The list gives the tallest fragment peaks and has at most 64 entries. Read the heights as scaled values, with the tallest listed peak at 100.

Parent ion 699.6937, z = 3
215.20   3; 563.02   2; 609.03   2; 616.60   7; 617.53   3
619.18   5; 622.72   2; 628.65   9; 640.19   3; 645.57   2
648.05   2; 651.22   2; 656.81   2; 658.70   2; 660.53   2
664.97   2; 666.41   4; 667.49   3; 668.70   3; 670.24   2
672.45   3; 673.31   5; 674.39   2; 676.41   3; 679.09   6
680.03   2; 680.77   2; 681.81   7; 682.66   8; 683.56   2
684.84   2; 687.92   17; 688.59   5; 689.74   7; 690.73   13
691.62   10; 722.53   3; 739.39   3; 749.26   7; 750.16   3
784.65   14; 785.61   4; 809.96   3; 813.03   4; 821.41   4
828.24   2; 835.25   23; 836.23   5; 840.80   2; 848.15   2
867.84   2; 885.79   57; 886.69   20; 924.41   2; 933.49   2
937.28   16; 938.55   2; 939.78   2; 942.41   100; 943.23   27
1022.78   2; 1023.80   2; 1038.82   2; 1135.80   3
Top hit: TLITTADEPSSSDLDYIKK
Chance of being right: 0.90
Molecular formula: C91H149N21O35; Calculated monoisotopic mass: 2096.0525 Da; Precursor mass error: +3.2 ppm; Cleavages seen: 5 of 18; Protein: Uncharacterized protein (SELMODRAFT_161001, D8T4R5); Protein positions: 113-131; Observed mass: 2096.059 Da
Ion assignments:
- 666.41: y5
- 784.65: y14(2+)
- 835.25: y15(2+)
- 885.79: y16(2+)
- 628.65: y17(3+)
- 215.20: b2
- 942.41: b9 or y17(2+)

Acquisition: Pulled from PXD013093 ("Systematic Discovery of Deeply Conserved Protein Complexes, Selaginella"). Sample species: Selaginella moellendorffii. Recorded for this sample: run type: fraction series; material: green tissue; extract: native protein extract, size exclusion chromatography; fraction: SEC fraction 05. Proteins were subjected to digestion with trypsin. The instrument in this experiment was Orbitrap Fusion Lumos. The fragment scans are low resolution (about ±0.5 m/z).